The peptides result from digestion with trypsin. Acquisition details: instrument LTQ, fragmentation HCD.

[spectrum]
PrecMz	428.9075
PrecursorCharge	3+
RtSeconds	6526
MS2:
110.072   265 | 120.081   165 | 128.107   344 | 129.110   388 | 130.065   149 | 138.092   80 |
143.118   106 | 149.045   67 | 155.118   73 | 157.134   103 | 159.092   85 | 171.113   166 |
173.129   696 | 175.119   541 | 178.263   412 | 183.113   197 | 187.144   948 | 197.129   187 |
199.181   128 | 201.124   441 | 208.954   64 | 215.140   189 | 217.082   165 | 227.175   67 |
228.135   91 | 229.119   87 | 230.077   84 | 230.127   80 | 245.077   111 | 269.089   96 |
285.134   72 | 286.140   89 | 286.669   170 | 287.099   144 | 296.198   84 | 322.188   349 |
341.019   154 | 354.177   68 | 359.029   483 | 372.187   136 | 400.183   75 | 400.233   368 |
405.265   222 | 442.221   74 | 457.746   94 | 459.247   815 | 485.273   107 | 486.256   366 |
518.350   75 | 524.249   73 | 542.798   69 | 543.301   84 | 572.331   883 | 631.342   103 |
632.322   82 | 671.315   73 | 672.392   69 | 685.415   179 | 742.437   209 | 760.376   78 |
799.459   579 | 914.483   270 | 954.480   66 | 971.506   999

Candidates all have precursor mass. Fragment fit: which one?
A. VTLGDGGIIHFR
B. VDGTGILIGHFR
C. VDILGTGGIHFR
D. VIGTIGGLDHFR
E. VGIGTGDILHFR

It's A: VTLGDGGIIHFR. Counting the matched b and y ions gives 16 for A, 5 for B, 6 for C, 6 for D and 8 for E.

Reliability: very strong, 99%
Fragment ions: 971.506: y9, 187.144: internal-TL-CO, 572.331: y4, 459.247: y3, 173.129: a2, 799.459: y7, 175.119: y1, 201.124: b2, 400.233: y7++, 486.256: b5, 322.188: y2, 914.483: y8, 110.072: H immonium, 742.437: y6, 183.113: b2-H2O, 215.140: internal-TL, 197.129: internal-TL-H2O, 685.415: y5, 286.669: y4++, 171.113: internal-LG, 120.081: F immonium, 287.099: internal-GDGG, 199.181: internal-II-CO, 143.118: internal-LG-CO, 457.746: y8++, 228.135: internal-GGI, 286.140: internal-LGD, 543.301: y10++ M+1, 230.077: internal-GDG, 296.198: b3-H2O, 230.127: y3++, 442.221: y3-NH3, 285.134: internal-HF, 542.798: y10++, 227.175: internal-II, 954.480: y9-NH3